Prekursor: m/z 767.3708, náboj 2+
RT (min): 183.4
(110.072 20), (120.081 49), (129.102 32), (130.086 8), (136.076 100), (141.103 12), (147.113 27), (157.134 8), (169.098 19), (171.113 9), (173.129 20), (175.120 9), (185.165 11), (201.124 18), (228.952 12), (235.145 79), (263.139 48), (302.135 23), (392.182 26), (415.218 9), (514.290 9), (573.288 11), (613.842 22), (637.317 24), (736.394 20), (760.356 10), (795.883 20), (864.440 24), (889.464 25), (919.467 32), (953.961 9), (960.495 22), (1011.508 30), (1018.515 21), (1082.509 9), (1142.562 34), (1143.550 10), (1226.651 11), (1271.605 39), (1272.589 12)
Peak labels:
147.11 y1
637.32 y5
736.39 y6
864.44 y7
1011.51 y8
1142.56 y9
1271.61 y10
263.14 b2
392.18 b3
129.10 y1-H2O
130.09 y1-NH3
235.15 a2
120.08 immonium F
136.08 immonium Y
Peptide matches:
* VYEMFQVFEDVK	99%
Modified residues: none; Formula: C72H104N14O21S; Calculated monoisotopic mass: 1532.7221 Da; Precursor error: +3.2 ppm; Cleavages seen: 7 of 11; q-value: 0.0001; Protein match: ATP-binding cassette sub-family D member 1 (Abcd1, P48410); Protein positions: 419-430; Species: Mus musculus; Neutral mass: 1532.727 Da; Order not shown by the fragments: V1-Y2, F8-V11

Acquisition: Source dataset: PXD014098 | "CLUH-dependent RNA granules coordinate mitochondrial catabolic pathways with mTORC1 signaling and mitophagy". The analysed material came from Mus musculus. Conditions of this sample: material: primary hepatocytes; genotype: liver-specific Cluh knockout. Protease used: trypsin. Instrument and fragmentation method: Q Exactive, HCD.